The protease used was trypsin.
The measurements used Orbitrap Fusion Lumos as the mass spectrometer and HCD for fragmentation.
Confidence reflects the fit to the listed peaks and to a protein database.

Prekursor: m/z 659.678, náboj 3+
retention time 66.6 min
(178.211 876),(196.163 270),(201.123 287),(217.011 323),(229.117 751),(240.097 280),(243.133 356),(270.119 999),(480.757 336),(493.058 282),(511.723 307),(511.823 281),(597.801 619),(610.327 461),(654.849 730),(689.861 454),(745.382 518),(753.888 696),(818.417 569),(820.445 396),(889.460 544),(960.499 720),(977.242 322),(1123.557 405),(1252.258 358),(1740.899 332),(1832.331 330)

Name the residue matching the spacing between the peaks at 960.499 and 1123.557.
The separation is 163.058, consistent with tyrosine (Y) at residue mass 163.063.

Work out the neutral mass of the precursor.
1976.012 Da, obtained as 3 × (m/z − 1.00728).

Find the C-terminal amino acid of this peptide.
G (glycine).

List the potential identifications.
IDIEQALAYAAAHGLAVHGG
P(correct): 99%

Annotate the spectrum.
270.119: y3
229.117: b2
960.499: y11
753.888: y16++
597.801: y13++
818.417: y9
889.460: y10
745.382: y16-NH3++
610.327: y7
689.861: y15++
1123.557: y12
243.133: int. IE
201.123: a2